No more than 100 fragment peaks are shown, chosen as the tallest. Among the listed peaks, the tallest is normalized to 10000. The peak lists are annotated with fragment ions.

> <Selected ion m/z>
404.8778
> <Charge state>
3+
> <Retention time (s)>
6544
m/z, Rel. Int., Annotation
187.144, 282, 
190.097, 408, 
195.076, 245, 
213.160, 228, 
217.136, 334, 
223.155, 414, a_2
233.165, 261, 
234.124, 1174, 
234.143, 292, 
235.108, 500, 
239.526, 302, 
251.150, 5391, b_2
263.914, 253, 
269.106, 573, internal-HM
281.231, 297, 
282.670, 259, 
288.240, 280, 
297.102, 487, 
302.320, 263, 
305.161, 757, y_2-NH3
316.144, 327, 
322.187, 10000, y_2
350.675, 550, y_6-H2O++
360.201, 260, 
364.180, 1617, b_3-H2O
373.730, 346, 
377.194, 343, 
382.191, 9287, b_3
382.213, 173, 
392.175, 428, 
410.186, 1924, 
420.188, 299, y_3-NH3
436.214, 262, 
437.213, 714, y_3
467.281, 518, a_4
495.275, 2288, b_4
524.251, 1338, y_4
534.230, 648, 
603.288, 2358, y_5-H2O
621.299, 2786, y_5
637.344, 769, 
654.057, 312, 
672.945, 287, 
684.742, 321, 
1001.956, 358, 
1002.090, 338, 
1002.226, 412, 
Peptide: LHMLPPSDFR - 99%
PTMs: none
Elemental formula: C55H85N15O14S
Calculated mass: 1211.6121 Da
Explained intensity: 74%
Cleavages seen: 7 of 9
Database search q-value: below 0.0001
Protein's organism: Chlorobaculum tepidum
Order not fixed by the main ion series: L1-H2, F9-R10

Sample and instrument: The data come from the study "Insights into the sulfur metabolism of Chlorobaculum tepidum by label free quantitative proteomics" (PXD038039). In terms of species, the sample is from Chlorobaculum tepidum TLS. The sample: material: whole cell lysate; time: 40 hours post incubation. Cleavage enzyme: trypsin. The fragments were produced by HCD.